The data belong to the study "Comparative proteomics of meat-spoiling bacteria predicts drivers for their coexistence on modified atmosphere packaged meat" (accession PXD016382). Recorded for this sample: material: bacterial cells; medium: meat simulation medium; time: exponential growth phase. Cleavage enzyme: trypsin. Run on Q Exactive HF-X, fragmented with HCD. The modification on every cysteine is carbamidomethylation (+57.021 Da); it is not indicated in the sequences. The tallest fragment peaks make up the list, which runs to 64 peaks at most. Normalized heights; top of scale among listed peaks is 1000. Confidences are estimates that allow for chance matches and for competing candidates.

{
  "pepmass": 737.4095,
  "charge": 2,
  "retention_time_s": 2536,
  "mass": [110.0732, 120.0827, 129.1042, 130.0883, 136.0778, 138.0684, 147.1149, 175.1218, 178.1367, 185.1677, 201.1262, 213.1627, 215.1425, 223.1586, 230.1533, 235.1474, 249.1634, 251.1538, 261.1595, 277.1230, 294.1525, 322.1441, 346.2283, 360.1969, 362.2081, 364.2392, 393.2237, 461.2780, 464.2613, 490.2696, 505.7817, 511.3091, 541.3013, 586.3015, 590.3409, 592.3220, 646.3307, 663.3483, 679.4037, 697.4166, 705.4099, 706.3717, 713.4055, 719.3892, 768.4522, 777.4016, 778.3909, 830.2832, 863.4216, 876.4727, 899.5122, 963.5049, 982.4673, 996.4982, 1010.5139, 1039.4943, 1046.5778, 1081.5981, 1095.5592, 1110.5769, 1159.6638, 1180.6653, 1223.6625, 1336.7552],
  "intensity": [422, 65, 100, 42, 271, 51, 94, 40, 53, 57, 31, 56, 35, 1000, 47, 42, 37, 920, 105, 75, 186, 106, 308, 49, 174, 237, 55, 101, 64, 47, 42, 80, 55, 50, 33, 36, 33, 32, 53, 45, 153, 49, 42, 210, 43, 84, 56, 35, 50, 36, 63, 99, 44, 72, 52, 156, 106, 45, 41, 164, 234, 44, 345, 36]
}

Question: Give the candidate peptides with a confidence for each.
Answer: HIIFSVANQAVM[+15.9949]K
Confidence: 0.99

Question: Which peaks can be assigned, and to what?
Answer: 223.16 a2 | 251.15 b2 | 110.07 immonium H | 1223.66 y11 | 346.23 b3-H2O | 364.24 b3 | 1159.66 y11-CH4SO | 294.15 y2 | 1110.58 y10 | 705.41 precursor-CH4SO 2+ | 1046.58 y10-CH4SO | 129.10 y1-H2O | 963.50 y9 | 147.11 y1 | 777.40 y7 | 511.31 b4 | 277.12 y2-NH3 | 120.08 immonium F | 464.26 y4 | 899.51 y9-CH4SO | 393.22 y3 | 541.30 b10 2+ | 679.40 b6-H2O | 706.37 y6 | 230.15 y2-CH4SO | 697.42 b6 | 1081.60 b10 | 1180.67 b11 | 768.45 b7 | 130.09 y1-NH3 | 505.78 b9 2+ | 713.41 y7-CH4SO | 1336.76 y12 | 592.32 y5 | 876.47 y8
Probably co-isolated: SAYIGGFDSTSNVR [z=2] - 175.12 y1 | 322.14 b3 | 663.35 y6 | 982.47 y9 | 1039.49 y10